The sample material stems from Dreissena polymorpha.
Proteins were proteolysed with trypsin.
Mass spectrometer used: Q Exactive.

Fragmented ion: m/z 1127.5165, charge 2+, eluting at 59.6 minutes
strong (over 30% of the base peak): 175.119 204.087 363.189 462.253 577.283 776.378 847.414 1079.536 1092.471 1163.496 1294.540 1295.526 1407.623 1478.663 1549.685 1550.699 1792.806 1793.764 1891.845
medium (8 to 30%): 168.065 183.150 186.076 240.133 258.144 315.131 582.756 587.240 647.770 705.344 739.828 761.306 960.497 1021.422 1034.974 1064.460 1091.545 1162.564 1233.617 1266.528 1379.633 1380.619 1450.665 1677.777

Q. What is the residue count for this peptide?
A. 21 residues.

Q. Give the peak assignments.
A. y(2)-H2O+ = 258.144; AQD internal = 315.131; y(3)+ = 363.189; y(4)+ = 462.253; y(5)+ = 577.283; b(5)+ = 587.240; b(12)++ = 647.770; y(6)+ = 705.344; b(14)++ = 739.828; b(7)+ = 761.306; y(7)+ = 776.378; y(8)+ = 847.414; y(9)+ = 960.497; b(9)+ = 1021.422; a(10)+ = 1064.460; y(10)+ = 1091.545; b(10)+ = 1092.471; y(11)+ = 1162.564; b(11)+ = 1163.496; y(12)+ = 1233.617; b(12)+ = 1294.540; y(13)-NH3+ = 1379.633; b(13)+ = 1407.623; a(14)+ = 1450.665; b(14)+ = 1478.663; b(15)+ = 1549.685; b(15)+ M+1 = 1550.699; b(16)+ = 1677.777; b(17)+ = 1792.806; b(18)+ = 1891.845

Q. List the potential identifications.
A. ADRDESSPYAAMLAAQDVSEK
Certainty: 0.99